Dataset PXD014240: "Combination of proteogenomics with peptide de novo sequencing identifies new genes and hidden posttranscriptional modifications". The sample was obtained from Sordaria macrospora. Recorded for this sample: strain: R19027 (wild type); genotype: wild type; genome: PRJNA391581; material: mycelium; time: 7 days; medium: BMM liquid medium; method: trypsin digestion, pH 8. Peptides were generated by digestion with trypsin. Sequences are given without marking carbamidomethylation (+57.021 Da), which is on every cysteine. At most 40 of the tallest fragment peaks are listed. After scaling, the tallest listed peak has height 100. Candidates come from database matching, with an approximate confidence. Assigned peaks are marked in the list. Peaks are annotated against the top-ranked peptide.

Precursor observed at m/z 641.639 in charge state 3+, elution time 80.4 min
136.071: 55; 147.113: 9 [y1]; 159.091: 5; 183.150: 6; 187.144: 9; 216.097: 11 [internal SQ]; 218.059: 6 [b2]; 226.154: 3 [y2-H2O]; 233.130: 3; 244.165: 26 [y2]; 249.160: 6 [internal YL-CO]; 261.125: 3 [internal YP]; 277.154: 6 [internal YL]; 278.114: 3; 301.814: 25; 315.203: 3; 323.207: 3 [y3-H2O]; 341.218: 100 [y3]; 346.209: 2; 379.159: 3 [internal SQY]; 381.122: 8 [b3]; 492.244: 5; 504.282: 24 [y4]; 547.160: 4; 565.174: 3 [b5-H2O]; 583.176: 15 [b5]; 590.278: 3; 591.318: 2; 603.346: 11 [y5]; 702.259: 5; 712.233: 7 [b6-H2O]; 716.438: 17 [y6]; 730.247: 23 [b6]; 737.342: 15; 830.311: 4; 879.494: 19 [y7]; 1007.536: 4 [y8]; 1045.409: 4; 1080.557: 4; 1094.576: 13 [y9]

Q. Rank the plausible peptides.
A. CGYSDFVSQYLVYPPK
Confidence: high
Another precursor seems to contribute: TLYNIPIGNSLFDEAGAK/3 at m/z 641.67, with 346.209 (y4), 492.244 (b4), 590.278 (y6), 737.342 (y7)